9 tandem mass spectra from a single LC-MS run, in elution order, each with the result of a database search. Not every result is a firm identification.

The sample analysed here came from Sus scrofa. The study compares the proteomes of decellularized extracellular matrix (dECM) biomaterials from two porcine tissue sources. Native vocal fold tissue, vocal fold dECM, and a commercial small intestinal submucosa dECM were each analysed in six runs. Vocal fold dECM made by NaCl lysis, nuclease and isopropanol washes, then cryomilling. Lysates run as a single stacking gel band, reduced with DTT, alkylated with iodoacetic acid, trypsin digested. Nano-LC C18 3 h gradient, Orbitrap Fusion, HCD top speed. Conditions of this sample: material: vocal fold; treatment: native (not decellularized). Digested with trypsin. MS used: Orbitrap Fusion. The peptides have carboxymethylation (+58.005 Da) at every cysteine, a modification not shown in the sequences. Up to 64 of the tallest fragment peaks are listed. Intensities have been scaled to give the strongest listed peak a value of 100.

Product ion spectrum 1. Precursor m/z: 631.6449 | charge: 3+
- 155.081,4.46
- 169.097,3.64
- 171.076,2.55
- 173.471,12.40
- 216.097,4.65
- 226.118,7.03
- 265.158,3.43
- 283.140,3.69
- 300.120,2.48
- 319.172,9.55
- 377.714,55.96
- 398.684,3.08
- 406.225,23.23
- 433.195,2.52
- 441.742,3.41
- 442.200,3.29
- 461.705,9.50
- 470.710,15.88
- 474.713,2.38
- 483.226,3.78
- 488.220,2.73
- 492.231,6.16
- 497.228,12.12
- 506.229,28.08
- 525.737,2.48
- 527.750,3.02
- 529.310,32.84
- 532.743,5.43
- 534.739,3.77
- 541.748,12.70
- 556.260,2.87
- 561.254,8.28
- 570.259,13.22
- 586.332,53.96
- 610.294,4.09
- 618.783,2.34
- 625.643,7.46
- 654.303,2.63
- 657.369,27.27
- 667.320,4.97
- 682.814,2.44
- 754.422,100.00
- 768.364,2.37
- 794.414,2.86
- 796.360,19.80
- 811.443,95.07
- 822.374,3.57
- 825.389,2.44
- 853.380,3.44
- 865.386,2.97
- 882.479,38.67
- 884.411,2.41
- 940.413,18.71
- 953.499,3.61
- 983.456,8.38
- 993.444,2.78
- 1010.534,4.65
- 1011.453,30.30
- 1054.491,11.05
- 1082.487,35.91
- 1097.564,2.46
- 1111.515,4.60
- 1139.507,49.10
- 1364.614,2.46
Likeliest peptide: unidentified

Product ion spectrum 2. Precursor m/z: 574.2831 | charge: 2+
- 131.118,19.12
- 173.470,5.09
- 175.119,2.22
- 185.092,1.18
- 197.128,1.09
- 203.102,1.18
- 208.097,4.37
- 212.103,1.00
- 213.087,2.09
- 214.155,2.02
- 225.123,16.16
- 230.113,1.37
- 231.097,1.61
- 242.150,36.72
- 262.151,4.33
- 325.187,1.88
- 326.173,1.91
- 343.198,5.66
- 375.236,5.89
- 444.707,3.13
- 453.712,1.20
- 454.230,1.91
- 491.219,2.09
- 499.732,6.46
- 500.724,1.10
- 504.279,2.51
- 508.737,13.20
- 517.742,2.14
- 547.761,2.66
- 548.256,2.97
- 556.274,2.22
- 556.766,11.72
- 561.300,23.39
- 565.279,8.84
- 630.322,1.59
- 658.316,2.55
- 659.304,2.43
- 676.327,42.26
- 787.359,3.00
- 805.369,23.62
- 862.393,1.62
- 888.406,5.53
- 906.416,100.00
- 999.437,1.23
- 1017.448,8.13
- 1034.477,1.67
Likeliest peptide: no reliable match

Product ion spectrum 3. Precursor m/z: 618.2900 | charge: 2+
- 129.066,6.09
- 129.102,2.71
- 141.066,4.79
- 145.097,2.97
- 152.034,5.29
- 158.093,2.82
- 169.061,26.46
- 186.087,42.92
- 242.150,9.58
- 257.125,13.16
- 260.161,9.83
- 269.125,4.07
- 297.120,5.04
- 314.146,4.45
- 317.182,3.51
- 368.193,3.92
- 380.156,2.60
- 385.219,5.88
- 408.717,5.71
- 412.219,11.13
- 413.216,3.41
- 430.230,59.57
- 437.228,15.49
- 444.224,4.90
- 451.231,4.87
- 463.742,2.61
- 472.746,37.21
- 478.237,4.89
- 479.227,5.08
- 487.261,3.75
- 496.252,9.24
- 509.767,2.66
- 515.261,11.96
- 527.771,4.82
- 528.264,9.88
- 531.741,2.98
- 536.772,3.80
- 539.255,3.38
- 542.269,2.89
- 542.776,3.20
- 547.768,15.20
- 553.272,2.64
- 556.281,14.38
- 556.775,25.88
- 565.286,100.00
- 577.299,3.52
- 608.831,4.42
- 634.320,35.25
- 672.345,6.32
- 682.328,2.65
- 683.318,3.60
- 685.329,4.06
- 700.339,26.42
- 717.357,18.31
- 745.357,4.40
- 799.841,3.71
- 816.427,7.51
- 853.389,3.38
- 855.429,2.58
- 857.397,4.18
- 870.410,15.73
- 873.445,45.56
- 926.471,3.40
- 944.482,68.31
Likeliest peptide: unassigned

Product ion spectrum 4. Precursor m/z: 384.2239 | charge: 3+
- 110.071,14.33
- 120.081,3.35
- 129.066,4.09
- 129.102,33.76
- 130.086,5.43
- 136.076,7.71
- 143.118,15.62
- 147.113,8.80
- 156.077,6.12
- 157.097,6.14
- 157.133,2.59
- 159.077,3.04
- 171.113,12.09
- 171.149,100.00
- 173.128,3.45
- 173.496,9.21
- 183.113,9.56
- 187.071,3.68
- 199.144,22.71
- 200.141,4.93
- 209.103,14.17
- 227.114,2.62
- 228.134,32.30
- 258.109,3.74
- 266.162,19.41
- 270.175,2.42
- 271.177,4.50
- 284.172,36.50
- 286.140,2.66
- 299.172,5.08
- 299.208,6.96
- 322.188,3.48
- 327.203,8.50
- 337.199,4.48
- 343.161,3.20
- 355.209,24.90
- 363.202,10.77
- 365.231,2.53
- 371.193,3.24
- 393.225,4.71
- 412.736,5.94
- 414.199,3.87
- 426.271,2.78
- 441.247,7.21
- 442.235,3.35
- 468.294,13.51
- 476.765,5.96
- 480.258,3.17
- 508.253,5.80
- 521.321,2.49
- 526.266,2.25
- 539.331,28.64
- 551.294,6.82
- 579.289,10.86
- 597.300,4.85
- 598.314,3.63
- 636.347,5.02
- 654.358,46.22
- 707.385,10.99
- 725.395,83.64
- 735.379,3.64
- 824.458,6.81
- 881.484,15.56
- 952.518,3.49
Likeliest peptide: none found

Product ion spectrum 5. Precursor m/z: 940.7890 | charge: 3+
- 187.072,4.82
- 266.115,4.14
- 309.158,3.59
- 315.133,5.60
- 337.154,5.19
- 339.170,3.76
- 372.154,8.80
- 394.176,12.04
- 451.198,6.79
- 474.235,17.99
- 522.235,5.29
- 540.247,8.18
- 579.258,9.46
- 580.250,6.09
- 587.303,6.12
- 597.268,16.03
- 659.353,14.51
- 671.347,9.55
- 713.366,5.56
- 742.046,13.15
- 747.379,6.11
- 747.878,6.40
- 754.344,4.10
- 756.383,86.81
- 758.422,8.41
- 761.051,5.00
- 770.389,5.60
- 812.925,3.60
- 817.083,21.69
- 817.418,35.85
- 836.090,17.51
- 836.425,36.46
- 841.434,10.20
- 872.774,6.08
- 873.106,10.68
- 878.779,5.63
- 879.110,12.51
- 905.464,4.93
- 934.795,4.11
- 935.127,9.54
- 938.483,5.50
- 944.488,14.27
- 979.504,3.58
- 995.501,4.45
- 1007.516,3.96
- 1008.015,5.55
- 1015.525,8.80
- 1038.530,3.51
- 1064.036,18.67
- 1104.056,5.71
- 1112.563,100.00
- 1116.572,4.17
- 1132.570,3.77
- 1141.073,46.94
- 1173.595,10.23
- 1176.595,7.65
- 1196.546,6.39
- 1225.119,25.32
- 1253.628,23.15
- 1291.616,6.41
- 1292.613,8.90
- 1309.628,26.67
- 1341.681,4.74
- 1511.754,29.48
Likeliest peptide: none found

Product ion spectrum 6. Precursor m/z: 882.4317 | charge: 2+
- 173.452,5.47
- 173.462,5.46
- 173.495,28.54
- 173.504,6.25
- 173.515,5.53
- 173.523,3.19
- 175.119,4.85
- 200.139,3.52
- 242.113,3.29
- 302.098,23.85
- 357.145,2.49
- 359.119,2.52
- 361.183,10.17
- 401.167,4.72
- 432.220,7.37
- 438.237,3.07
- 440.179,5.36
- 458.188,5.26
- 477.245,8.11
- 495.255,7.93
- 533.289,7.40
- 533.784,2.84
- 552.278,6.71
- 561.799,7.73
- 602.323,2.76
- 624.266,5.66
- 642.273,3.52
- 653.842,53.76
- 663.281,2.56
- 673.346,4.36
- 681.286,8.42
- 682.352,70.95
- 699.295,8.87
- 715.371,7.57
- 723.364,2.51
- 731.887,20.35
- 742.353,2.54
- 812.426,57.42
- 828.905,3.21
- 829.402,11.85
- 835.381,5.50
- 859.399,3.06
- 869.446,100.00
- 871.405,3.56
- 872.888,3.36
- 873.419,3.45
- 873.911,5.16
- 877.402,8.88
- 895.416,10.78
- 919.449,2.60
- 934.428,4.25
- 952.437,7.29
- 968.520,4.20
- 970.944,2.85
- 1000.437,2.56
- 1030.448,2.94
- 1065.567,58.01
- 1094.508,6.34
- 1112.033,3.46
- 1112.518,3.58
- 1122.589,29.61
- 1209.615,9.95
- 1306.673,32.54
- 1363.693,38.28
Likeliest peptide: not identified

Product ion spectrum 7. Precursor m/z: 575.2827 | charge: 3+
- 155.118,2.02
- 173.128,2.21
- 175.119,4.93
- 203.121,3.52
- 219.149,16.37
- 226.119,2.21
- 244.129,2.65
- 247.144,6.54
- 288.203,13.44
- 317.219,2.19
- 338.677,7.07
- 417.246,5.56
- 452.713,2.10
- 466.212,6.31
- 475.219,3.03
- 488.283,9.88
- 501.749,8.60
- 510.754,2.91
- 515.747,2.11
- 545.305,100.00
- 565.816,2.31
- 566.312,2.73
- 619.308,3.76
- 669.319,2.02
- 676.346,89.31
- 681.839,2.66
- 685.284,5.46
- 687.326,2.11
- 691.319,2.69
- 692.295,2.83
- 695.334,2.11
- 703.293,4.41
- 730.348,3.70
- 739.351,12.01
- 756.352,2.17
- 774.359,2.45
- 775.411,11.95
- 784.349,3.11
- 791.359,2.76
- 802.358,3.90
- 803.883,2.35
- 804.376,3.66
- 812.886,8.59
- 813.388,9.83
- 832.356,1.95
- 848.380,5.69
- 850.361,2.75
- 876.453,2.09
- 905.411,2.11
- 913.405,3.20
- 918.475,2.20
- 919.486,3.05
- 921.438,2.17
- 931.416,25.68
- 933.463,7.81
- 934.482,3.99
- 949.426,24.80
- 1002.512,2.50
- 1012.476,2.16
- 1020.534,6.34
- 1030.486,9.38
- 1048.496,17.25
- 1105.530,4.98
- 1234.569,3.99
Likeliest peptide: no peptide assigned

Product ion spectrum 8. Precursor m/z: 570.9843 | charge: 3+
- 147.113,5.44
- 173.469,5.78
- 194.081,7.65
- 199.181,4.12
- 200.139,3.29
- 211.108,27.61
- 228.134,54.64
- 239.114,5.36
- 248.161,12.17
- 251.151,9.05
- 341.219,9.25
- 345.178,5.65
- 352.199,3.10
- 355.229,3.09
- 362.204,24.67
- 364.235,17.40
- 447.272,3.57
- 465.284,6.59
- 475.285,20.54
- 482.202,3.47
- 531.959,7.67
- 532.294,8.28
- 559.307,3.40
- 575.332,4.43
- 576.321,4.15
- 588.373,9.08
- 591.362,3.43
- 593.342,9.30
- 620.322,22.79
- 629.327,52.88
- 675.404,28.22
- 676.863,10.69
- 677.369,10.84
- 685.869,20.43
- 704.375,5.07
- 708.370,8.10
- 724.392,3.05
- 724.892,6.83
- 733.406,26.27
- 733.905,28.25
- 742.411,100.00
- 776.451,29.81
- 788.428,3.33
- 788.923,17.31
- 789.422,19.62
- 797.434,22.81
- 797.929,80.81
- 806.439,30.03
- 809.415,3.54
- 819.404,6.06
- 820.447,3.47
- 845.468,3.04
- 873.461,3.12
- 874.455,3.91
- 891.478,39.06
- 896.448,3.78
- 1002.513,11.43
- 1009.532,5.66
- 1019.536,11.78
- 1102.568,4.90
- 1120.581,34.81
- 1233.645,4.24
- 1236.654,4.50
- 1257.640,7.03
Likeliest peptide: unidentified

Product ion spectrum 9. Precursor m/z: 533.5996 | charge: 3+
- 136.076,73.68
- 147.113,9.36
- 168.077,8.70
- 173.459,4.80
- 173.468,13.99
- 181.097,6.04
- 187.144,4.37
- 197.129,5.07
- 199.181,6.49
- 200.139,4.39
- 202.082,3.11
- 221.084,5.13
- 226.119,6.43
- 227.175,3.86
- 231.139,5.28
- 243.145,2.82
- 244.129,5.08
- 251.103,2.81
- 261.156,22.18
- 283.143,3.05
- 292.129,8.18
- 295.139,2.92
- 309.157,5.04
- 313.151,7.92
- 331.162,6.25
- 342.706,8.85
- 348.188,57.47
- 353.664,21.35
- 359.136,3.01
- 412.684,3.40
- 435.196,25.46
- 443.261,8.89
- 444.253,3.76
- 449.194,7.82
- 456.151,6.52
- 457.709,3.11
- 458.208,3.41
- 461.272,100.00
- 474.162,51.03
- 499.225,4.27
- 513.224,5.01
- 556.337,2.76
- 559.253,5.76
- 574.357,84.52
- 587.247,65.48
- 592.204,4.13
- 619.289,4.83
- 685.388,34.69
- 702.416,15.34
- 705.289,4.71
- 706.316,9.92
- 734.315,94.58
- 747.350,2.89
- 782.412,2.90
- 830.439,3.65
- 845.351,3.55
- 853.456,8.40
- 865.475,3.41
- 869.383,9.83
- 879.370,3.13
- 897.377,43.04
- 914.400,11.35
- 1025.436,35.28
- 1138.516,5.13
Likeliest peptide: no confident match